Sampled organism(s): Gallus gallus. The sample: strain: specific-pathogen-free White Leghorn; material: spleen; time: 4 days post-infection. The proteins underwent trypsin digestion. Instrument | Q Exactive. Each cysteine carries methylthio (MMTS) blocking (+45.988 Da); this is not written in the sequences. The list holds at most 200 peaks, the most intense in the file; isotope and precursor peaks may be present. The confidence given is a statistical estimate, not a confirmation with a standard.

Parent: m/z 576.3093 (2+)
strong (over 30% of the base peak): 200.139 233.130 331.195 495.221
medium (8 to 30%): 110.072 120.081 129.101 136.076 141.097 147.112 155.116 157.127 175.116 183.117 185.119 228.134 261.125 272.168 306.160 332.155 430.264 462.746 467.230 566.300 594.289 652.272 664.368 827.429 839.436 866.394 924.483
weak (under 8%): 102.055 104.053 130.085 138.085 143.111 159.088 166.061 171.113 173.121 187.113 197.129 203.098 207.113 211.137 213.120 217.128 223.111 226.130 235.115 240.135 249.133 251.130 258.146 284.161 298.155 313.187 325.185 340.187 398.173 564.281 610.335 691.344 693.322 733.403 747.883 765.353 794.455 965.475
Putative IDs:
1) NLPYAYVPSK (99%)
Modified residues: none; Elemental formula: C55H82N12O15; Precursor error: +1.6 ppm; Bonds covered: 6 of 9; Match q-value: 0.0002; Protein's organism: Gallus gallus; Precursor neutral mass: 1150.604 Da
Annotation: 147.112 = y1, 331.195 = y3, 430.264 = y4, 664.368 = y6, 827.429 = y7, 924.483 = y8, 462.746 = y8++, 228.134 = b2, 325.185 = b3, 129.101 = y1-H2O, 130.085 = y1-NH3, 313.187 = y3-H2O, 200.139 = a2, 197.129 = VP internal, 233.130 = PY-CO internal, 261.125 = PY internal, 284.161 = VPS internal, 398.173 = YAY internal, 495.221 = PYAY internal, 594.289 = PYAYV internal, 691.344 = PYAYVP internal, 136.076 = imm(Y)